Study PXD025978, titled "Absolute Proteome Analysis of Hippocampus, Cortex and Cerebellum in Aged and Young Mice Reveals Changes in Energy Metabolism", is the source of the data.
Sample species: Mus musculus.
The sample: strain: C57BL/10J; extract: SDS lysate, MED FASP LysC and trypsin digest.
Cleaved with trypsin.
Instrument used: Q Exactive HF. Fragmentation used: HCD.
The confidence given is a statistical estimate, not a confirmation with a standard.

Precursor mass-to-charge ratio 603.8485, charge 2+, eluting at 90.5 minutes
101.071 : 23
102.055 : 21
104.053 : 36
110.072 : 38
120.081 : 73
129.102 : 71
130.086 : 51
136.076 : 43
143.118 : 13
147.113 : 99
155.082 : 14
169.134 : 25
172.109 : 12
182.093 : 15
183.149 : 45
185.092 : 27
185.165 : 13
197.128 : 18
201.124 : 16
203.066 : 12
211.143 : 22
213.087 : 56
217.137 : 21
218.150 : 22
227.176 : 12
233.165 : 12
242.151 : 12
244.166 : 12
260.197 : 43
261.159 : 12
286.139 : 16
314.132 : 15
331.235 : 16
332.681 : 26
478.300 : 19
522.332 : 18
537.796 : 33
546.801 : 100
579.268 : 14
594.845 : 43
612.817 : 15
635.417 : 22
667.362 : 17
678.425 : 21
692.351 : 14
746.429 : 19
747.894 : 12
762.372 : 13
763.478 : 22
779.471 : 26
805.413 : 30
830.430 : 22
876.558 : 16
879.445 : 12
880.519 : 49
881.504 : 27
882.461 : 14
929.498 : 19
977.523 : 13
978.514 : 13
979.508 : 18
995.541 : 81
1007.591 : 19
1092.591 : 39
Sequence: QAMLQLYVLK, 99%
Modifications: none
Calculated mass: 1205.6842 Da
Bonds covered: 7 of 9
Residues whose order the peaks leave open: Q1-A2, Y7-V8
Assignments: a1 = 101.071 | Imm-M = 104.053 | y1-H2O = 129.102 | y1-NH3 = 130.086 | Imm-Y = 136.076 | y1 = 147.113 | a2 = 172.109 | b2-H2O = 182.093 | y2 = 260.197 | y4 = 522.332 | p-H2O^2+ = 594.845 | y5 = 635.417 | b6-H2O = 667.362 | y6 = 763.478 | b7-H2O = 830.430 | y7 = 876.558 | b8-H2O = 929.498 | y8 = 1007.591
Looks chimeric with: LPDTTSIFALK, charge 2, m/z 603.35; its peaks: b2 = 211.143 | y3 = 331.235 | y4 = 478.300 | y6 = 678.425 | y7 = 779.471 | y8 = 880.519 | y9 = 995.541 | y10 = 1092.591